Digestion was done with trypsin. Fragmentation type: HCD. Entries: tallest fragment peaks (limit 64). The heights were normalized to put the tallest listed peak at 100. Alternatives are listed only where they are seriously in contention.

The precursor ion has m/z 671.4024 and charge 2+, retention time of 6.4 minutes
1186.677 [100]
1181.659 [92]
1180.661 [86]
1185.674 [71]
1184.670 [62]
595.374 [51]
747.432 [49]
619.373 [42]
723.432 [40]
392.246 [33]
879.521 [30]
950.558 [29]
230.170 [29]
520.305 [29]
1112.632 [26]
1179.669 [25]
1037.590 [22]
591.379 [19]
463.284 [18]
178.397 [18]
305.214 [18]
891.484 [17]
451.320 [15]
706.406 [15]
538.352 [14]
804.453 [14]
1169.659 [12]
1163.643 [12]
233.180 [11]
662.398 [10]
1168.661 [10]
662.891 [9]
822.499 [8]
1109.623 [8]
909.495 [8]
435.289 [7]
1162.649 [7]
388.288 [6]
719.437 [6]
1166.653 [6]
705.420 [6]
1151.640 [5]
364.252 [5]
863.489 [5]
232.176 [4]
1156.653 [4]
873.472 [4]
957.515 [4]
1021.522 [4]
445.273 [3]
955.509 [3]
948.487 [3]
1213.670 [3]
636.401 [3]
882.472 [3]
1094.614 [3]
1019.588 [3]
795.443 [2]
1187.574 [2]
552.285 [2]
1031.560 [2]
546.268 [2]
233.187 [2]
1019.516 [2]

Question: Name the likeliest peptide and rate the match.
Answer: [TMTpro]-SAGVQGSK[TMTpro]
How sure: 0.99

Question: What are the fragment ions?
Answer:
cleaved tag: 305.214
a1: 364.252
b1: 392.246
a2: 435.289
b2-H2O: 445.273
y1: 451.320
b2: 463.284
b3: 520.305
y2: 538.352
a4: 591.379
y3: 595.374
b4: 619.373
parent-H2O^2: 662.398
parent-NH3^2: 662.891
y4-H2O: 705.420
y4-NH3: 706.406
a5: 719.437
y4: 723.432
b5: 747.432
b6: 804.453
y5: 822.499
a7: 863.489
b7-H2O: 873.472
y6: 879.521
b7: 891.484
y7: 950.558

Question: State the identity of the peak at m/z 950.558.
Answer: The annotation at m/z 950.558 is y7, which stands for the last 7 residues (AGVQGSK), charge 1+.